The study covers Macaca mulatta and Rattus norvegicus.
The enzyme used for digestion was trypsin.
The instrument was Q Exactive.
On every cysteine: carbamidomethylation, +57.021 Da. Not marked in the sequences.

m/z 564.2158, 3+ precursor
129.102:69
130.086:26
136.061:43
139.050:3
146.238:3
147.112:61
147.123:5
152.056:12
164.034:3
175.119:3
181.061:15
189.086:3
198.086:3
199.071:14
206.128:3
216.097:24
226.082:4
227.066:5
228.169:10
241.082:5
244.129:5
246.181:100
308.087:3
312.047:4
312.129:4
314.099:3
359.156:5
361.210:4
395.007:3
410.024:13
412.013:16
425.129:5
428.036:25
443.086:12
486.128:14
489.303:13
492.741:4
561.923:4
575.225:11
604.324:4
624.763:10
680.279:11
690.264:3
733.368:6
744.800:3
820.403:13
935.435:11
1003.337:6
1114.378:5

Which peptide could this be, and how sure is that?
1. SQEDS(ph)EDSEDKDVK (confidence 99%)

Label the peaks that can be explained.
129.102 [y1-H2O], 130.086 [y1-NH3], 147.112 [y1], 198.086 [b2-H2O], 199.071 [b2-NH3], 216.097 [b2], 228.169 [y2-H2O], 244.129 [int(DK)], 246.181 [y2], 359.156 [int(DKD)], 361.210 [y3], 489.303 [y4], 604.324 [y5], 624.763 [y11-H3PO4(2+)], 733.368 [y6], 820.403 [y7], 935.435 [y8]